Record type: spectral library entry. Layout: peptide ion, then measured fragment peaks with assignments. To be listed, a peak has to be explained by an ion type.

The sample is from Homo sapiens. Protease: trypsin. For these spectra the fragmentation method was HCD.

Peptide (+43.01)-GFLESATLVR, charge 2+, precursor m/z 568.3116
775.43 (100) "y(7)"
120.08 (81) "Imm-F"
646.39 (80) "y(6)"
248.10 (64) "b(2)"
888.52 (30) "y(8)"
361.19 (26) "b(3)"
559.36 (18) "y(5)"
757.42 (17) "y(7)-H2O"
488.32 (16) "y(4)"
175.12 (13) "y(1)"
243.13 (12) "int(LE)"
333.19 (8) "a(3)"
274.19 (6) "y(2)"
215.14 (6) "int(TL)"
387.27 (6) "y(3)"
490.23 (5) "b(4)"
261.16 (5) "int(FL)"
233.17 (5) "int(FL-CO)"
220.11 (5) "a(2)"
870.51 (3) "y(8)-H2O"
731.34 (3) "b(7)-H2O"
435.76 (2) "y(8)-H2O++"
628.38 (2) "y(6)-H2O"
630.29 (2) "b(6)-H2O"
577.26 (2) "b(5)"
559.25 (1) "b(5)-H2O"
390.20 (1) "int(FLE)"
Reliability: near certain, 99%